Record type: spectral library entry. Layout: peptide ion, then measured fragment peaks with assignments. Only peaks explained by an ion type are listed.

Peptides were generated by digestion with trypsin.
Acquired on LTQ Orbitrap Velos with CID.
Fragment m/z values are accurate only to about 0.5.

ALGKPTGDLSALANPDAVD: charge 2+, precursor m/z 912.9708
1309.75:999 b_14
1195.71:527 b_13
846.40:487 b_18(2+)
1124.59:460 b_12
516.19:424 y_5
1310.74:402 b_14 13C
1011.57:313 b_11
797.11:304 b_17(2+)
630.26:298 y_6
1196.68:254 b_13 13C
1125.67:232 b_12 13C
940.53:182 b_10
821.07:149 y_17(2+)
740.43:146 b_8
701.26:137 y_7
814.45:136 y_8
1455.76:134 y_15
568.27:133 b_6
761.66:131 b_16(2+)
1012.66:127 b_11 13C
853.45:96 b_9
1292.80:92 b_14-NH3
941.44:81 b_10 13C
972.52:72 y_10
Assignment confidence: 99%